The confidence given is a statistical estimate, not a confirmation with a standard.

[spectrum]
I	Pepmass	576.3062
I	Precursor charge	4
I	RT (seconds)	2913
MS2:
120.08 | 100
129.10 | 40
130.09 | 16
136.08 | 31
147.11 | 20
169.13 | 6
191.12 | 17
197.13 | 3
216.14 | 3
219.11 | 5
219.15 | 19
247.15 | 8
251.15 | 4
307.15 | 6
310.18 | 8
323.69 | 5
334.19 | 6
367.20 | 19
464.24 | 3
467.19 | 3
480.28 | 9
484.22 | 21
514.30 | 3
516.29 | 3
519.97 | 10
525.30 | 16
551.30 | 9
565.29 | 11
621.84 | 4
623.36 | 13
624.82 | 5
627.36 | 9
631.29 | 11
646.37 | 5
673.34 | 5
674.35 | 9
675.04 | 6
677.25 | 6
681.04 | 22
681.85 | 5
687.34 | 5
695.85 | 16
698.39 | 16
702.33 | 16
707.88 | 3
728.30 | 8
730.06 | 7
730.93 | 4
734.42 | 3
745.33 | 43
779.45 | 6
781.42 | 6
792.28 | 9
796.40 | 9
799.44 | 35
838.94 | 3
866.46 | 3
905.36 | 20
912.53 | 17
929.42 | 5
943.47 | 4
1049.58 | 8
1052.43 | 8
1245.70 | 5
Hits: {"(carb)-AFPRDDPSKPVHLTAFIGYK": "55%"}
Precursor neutral mass: 2301.196 Da
Fragment matches:
- 147.11: y(1)
- 310.18: y(2)
- 367.20: y(3)
- 480.28: y(4)
- 627.36: y(5)
- 698.39: y(6)
- 799.44: y(7)
- 912.53: y(8)
- 1049.58: y(9)
- 525.30: y(9)^2
- 1245.70: y(11)
- 623.36: y(11)^2
- 730.93: y(13)^2
- 779.45: y(14)^2
- 519.97: y(14)^3
- 681.04: y(18)^3
- 730.06: y(19)^3
- 745.33: b(6)
- 929.42: b(8)
- 695.85: b(12)^2
- 464.24: b(12)^3
- 129.10: y(1)-18
- 130.09: y(1)-17
- 516.29: y(9)-18^2
- 307.15: b(5)-17^2
- 728.30: b(6)-17
- 687.34: b(12)-17^2
- 169.13: int PV-28
- 191.12: int AF-28
- 197.13: int PV
- 216.14: int SK
- 219.11: int AF
- 251.15: int HL
- 334.19: int PVH
- 484.22: int PRDD
- 646.37: int PSKPVH
- 120.08: Imm-F
- 136.08: Imm-Y

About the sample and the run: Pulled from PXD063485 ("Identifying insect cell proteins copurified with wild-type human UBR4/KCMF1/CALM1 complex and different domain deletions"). The sample was sourced from Trichoplusia ni. Conditions of this sample: strain: High Five cells; material: purified recombinant human UBR4/KCMF1/CALM1 complex with copurified insect proteins; extract: HisTrap affinity and size-exclusion purification. Digest: trypsin. Tandem mass spectra were obtained on Orbitrap Exploris 480 by means of HCD fragmentation.